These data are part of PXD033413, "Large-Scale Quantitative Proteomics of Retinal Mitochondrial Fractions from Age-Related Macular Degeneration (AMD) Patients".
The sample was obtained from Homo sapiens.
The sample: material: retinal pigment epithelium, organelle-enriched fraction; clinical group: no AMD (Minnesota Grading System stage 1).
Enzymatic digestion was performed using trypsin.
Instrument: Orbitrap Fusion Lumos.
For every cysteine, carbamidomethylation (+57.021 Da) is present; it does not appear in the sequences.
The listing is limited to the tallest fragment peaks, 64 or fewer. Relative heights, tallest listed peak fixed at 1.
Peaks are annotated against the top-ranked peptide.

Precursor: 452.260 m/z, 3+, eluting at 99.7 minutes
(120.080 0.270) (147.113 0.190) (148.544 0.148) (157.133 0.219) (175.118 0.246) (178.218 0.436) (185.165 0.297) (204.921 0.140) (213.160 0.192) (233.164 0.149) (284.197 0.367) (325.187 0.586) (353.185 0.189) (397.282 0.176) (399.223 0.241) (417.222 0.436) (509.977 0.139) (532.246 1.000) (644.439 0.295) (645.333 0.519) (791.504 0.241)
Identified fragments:
175.12  y1
417.22  y3
532.25  y4
645.33  y5
213.16  b2
284.20  b3
397.28  b4
185.17  a2
399.22  internal AIVD
Possible peptides:
1. LVAIVDVIDQNR, high
Monoisotopic mass: 1353.7616 Da
From protein: Large ribosomal subunit protein eL14 (RPL14, P50914)
Position in protein: 24-35
Order taken from the database: L1-V2, V5-V7, Q10-N11